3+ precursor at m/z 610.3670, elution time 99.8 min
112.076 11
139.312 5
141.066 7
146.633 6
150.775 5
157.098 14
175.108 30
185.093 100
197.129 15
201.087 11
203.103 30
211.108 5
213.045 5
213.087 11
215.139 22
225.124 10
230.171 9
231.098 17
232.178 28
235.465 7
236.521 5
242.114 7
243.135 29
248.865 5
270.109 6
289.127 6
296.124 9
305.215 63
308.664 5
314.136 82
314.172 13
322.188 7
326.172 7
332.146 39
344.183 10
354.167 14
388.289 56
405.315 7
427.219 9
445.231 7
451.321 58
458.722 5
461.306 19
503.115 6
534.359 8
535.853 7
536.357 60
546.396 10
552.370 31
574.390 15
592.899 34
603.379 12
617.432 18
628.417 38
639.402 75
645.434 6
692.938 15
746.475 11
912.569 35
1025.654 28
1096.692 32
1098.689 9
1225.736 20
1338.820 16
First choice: TTELEALK(+304.21)STK(+304.21)
Probability: 99%
Also possible: none in contention
Modified residues: a TMTpro tag on K8 and a TMTpro tag on K11; Elemental formula: C68[13C]14H143N15[15N]4O26; Explained intensity: 65%; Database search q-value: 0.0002; Protein match: Neurofilament heavy polypeptide (Nefh, P19246); Position in protein: 327-337; Organism: Mus musculus; Stretches of unproven order: none
Fragment annotation:
  175.11 a2
  185.09 b2-H2O
  201.09 internal EA
  203.10 b2
  213.09 internal TE-H2O
  215.14 internal EL-CO
  225.12 internal EL-H2O
  231.10 internal TE
  243.14 internal EL
  305.22 tag ion
  314.14 b3-H2O
  314.17 internal LEA
  326.17 internal TEL-H2O
  332.15 b3
  344.18 internal TEL
  427.22 b4-H2O
  445.23 b4
  451.32 y1
  534.36 y2-H2O
  536.36 y4++
  546.40 internal LK(+304.21)
  552.37 y2
  592.90 y5++
  617.43 internal ALK(+304.21)
  628.42 y6++
  639.40 y3
  692.94 y7++
  746.48 internal EALK(+304.21)

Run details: This one is from Mus musculus. Cortex synaptic (Triton-insoluble) fraction; urea/thiourea extraction, barocycler trypsin digestion, TMTpro 16plex labelling, high-pH reversed-phase fractionation with concatenation; nanoLC C18 on Orbitrap Eclipse with FAIMS (CV -45/-60/-75), HCD MS2. Experimental condition: strain: Ts65Dn x B6C3F1 offspring; material: cerebral cortex synaptic fraction; extract: Triton-insoluble synaptic fraction. Proteins were proteolysed with trypsin.